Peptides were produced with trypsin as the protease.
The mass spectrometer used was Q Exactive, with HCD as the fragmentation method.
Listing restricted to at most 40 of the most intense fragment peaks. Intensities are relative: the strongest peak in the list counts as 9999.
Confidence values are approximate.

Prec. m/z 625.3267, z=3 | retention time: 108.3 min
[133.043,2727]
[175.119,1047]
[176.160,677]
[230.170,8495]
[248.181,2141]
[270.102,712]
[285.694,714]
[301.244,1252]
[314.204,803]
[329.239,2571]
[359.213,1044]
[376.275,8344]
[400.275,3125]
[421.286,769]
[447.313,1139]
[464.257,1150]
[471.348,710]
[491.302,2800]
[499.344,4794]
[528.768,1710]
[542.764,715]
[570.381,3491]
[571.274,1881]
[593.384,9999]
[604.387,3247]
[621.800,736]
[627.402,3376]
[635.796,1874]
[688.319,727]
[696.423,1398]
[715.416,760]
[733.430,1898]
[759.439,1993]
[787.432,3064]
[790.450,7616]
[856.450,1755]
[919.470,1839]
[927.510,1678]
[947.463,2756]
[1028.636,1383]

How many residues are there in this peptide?
Residue count: 13.

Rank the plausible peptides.
[TMT6plex]-VAVAGC[Carbamidomethyl]C[Carbamidomethyl]HGELDK[TMT6plex]
Assignment confidence: 99%

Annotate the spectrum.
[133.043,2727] immonium C(cam)
[175.119,1047] n/a
[176.160,677] n/a
[230.170,8495] whole tag
[248.181,2141] n/a
[270.102,712] n/a
[285.694,714] n/a
[301.244,1252] a1
[314.204,803] n/a
[329.239,2571] b1
[359.213,1044] n/a
[376.275,8344] y1
[400.275,3125] b2
[421.286,769] n/a
[447.313,1139] n/a
[464.257,1150] y6 2+
[471.348,710] a3
[491.302,2800] y2
[499.344,4794] b3
[528.768,1710] n/a
[542.764,715] b8 2+
[570.381,3491] b4
[571.274,1881] b9 2+
[593.384,9999] n/a
[604.387,3247] y3
[621.800,736] n/a
[627.402,3376] b5
[635.796,1874] b10 2+
[688.319,727] y10 2+
[696.423,1398] n/a
[715.416,760] y4-H2O
[733.430,1898] y4
[759.439,1993] a6
[787.432,3064] b6
[790.450,7616] y5
[856.450,1755] n/a
[919.470,1839] a7
[927.510,1678] y6
[947.463,2756] b7
[1028.636,1383] n/a

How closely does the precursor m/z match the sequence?
Theoretical m/z = 625.3270, thus error = -0.5 ppm.

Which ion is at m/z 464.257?
Peak m/z 464.257 -> y6 2+: the last 6 residues (HGELDK), charge 2+.

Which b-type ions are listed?
b1, b2, b3, b4, b5, b6, b7, b8, b9 and b10.

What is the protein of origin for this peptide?
Lariat debranching enzyme (DBR1, Q9UK59), residues 3 to 15.